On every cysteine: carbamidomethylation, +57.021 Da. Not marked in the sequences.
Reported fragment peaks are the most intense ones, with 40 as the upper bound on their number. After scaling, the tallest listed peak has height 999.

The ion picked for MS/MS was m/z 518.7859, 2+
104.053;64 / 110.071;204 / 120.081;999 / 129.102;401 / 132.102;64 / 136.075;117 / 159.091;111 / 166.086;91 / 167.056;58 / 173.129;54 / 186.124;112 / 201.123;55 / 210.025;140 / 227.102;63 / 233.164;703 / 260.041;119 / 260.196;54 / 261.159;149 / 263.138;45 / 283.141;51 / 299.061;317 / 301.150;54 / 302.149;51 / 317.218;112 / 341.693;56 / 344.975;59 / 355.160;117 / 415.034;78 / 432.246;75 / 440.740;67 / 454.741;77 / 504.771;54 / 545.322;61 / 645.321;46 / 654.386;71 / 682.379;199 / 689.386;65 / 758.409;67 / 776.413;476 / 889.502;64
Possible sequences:
1. FLSGSLDGKL | secure
Elemental formula: C47H77N11O15
Calculated monoisotopic mass: 1035.5601 Da
Intensity explained: 54%
Protein match: WD repeat-containing protein 44 (WDR44, Q5JSH3)
Stretches of unproven order: G4-S5
Ion assignments: 120.081 [imm. F], 132.102 [y1], 173.129 [int. LS-CO], 186.124 [int. GK], 201.123 [int. LS], 233.164 [a2], 260.196 [y2], 261.159 [b2], 301.150 [int. DGK], 317.218 [y3], 432.246 [y4], 545.322 [y5], 689.386 [y7], 758.409 [y8-H2O], 776.413 [y8], 889.502 [y9]

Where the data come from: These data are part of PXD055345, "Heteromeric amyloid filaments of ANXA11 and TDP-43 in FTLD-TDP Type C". The material is from Homo sapiens. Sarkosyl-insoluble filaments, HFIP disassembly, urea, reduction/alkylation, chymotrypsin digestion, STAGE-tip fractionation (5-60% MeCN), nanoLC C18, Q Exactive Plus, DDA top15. Recorded for this sample: material: prefrontal cortex, sarkosyl-insoluble filament extract; clinical group: FTLD-TDP type C; extract: sarkosyl-insoluble, chymotrypsin digest; fraction: 4. Digestion of the proteins employed chymotrypsin. Mass spectrometer Q Exactive Plus, fragmentation HCD.